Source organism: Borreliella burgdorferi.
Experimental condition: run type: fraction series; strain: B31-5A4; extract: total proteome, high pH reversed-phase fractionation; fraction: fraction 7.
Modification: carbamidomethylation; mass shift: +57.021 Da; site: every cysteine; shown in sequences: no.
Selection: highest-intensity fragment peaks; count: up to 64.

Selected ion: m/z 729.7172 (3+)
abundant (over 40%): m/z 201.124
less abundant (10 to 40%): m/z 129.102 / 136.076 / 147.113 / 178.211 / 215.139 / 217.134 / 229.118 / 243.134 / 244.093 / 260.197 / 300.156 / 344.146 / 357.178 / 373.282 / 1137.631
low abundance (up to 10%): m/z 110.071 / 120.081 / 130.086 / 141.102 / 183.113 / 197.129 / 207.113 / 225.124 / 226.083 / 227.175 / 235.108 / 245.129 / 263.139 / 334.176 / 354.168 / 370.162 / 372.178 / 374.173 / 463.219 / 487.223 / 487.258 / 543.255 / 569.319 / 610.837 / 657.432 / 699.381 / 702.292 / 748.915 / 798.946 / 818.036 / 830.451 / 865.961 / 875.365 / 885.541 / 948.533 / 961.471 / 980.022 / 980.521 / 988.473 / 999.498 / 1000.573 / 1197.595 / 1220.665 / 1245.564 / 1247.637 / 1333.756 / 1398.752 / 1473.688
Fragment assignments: {"147.113": "y1", "260.197": "y2", "373.282": "y3", "657.432": "y6", "885.541": "y8", "1000.573": "y9", "1137.631": "y10", "569.319": "y10 2+", "699.381": "y12 2+", "748.915": "y13 2+", "830.451": "y14 2+", "865.961": "y15 2+", "980.022": "y17 2+", "229.118": "b2", "344.146": "b3", "129.102": "y1-H2O", "130.086": "y1-NH3", "1220.665": "y11-CH4SO", "1333.756": "y12-CH4SO", "201.124": "a2", "207.113": "int. AY-CO", "227.175": "int. IL", "235.108": "int. AY", "263.139": "int. YV", "300.156": "int. DLA", "334.176": "int. AYV", "463.219": "int. DLAY", "110.071": "H immonium", "136.076": "Y immonium", "980.521": "y17 2+ 13C"}
First choice: DIDLAYVLM[+15.9949]HDLDNGILIK
Assignment confidence: firm
Modified residues: oxidation on M9
Chemical formula: C98H159N23O31S
Monoisotopic mass: 2186.1293 Da
Precursor error: +0.2 ppm
Cleavages seen: 13 of 18
Neutral mass: 2186.130 Da
Residues the ladder does not order: D1-I2, L8-M9, L12-D13, N14-I16